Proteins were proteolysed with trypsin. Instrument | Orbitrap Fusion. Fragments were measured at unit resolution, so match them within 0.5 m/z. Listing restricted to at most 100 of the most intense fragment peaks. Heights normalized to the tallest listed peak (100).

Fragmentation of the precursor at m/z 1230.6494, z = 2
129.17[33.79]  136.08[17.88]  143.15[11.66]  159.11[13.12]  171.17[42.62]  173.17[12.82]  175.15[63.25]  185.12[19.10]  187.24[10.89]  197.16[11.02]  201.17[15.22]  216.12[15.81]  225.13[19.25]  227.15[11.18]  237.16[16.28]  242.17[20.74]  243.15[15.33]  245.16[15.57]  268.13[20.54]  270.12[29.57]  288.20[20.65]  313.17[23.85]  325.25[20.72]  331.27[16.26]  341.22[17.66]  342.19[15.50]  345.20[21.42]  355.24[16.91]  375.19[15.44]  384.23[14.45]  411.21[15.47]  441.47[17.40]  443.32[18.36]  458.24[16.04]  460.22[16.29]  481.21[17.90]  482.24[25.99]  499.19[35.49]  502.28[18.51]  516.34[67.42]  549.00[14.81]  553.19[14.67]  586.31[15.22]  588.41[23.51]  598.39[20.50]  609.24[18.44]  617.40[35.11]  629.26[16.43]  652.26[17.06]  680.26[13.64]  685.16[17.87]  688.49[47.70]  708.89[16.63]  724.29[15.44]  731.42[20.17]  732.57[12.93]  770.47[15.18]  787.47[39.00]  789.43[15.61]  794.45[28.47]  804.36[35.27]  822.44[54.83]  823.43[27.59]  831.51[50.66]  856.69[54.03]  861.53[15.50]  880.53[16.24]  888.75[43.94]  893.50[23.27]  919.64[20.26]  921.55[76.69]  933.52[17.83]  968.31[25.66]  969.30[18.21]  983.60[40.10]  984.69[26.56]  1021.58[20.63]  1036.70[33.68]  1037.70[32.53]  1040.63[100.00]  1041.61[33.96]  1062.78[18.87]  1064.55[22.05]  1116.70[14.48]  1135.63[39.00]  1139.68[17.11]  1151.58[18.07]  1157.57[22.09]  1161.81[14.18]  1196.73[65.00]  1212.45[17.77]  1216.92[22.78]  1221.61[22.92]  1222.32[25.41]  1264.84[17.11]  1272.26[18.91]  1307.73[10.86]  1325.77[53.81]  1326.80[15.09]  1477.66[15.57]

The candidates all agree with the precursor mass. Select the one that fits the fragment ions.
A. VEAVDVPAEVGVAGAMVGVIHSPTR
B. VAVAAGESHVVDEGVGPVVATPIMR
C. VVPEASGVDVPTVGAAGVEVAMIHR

B - VAVAAGESHVVDEGVGPVVATPIMR. The number of matched b and y ions is 3 for A, 23 for B and 5 for C.

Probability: 99%
Fragment ions: 143.15 = a2, 171.17 = b2, 175.15 = y1, 242.17 = a3, 270.12 = b3, 288.20 = y2-H2O, 313.17 = a4, 341.22 = b4, 384.23 = a5, 516.34 = y4, 598.39 = b7, 617.40 = y5, 688.49 = y6, 770.47 = y7-NH3 or y15++, 787.47 = y7, 794.45 = a9, 804.36 = b9-H2O, 822.44 = b9, 823.43 = b9 isotope, 888.75 = y17++, 893.50 = a10, 921.55 = b10, 983.60 = y9, 984.69 = y9 isotope, 1040.63 = y10, 1041.61 = y10 isotope, 1135.63 = b12, 1139.68 = y11, 1196.73 = y12, 1221.61 = precursor-H2O++, 1307.73 = y13-H2O, 1325.77 = y13, 1326.80 = y13 isotope